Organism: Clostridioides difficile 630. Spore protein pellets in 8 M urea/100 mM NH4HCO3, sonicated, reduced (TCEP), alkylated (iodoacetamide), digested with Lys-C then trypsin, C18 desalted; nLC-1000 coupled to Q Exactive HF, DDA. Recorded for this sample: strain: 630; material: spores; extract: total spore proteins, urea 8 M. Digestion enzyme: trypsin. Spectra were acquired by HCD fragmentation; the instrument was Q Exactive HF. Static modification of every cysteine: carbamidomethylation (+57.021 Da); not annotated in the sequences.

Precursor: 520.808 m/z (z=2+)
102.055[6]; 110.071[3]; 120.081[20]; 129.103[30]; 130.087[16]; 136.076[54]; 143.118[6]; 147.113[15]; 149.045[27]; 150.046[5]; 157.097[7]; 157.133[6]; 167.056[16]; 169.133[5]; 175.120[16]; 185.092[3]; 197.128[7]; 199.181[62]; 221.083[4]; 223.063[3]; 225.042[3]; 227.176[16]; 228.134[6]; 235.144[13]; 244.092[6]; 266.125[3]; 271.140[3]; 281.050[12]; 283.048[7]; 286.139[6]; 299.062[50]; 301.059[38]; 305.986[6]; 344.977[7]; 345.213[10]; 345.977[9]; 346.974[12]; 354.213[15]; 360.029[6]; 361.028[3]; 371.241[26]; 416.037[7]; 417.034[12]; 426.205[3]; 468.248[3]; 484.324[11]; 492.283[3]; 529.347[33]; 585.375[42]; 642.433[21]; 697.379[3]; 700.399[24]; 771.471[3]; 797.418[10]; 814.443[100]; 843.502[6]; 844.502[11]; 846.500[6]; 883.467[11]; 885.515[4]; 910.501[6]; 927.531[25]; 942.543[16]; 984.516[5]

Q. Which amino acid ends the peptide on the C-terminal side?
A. Arginine, i.e. R.

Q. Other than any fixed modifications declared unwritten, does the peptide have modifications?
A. No reportable modification.

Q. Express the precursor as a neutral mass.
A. 1039.601 Da, where the mass equals 2 times (m/z − 1.00728).

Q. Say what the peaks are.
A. 175.120 is y1 +R, 371.241 is y3 +PV, 484.324 is y4 +L, 585.375 is y5 +T, 700.399 is y6 +D, 814.443 is y7 +N, 927.531 is y8 +L, 227.176 is b2 +IL, 354.213 is y3-NH3, 797.418 is y7-NH3, 910.501 is y8-NH3, 199.181 is a2

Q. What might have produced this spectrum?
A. ILNDTLPVR (0.99)

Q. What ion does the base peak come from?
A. Peak m/z 814.443 -> y7: the last 7 residues (NDTLPVR), charge 1+.

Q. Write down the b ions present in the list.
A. b2.

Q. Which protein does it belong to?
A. DEAD-like helicase (CD630_21800, Q185W7), residues 280 to 288.